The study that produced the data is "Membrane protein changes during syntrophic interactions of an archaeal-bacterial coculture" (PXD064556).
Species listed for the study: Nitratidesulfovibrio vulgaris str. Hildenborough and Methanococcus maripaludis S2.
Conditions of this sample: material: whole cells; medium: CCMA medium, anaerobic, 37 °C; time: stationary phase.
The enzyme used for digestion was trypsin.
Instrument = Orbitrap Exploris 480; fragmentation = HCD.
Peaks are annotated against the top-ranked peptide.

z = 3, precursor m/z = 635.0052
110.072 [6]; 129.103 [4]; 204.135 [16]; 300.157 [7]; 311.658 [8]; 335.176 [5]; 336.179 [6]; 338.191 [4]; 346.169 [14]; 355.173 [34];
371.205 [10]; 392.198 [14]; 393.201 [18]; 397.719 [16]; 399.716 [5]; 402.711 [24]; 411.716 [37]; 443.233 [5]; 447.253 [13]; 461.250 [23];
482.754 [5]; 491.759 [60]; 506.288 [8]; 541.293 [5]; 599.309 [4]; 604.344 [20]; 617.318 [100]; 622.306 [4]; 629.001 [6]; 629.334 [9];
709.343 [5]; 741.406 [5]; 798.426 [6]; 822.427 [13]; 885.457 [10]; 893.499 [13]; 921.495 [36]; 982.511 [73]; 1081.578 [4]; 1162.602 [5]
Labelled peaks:
604.344 y6
741.406 y7
371.205 y7++
798.426 y8
399.716 y8++
885.457 y9
443.233 y9++
982.511 y10
491.759 y10++
1081.578 y11
541.293 y11++
622.306 b5
311.658 b5++
709.343 b6
355.173 b6++
822.427 b7
411.716 b7++
921.495 b8
461.250 b8++
1162.602 b11
482.754 y10-H2O++
346.169 b6-H2O++
402.711 b7-H2O++
893.499 a8
629.001 precursor-H2O+++
629.334 precursor-NH3+++
110.072 imm(H)
Top hit: ARQEHSLVPSGHGVVSSR - high
Mods: none
Molecular formula: C79H131N29O26
Precursor error: +6.2 ppm
Bonds covered: 8 of 17
Protein match: Peptidase, M16 family (DVU_0941, Q72DI8)
Taxon: Nitratidesulfovibrio vulgaris
Measured neutral mass: 1901.994 Da
Order not shown by the fragments: A1-H5, G13-R18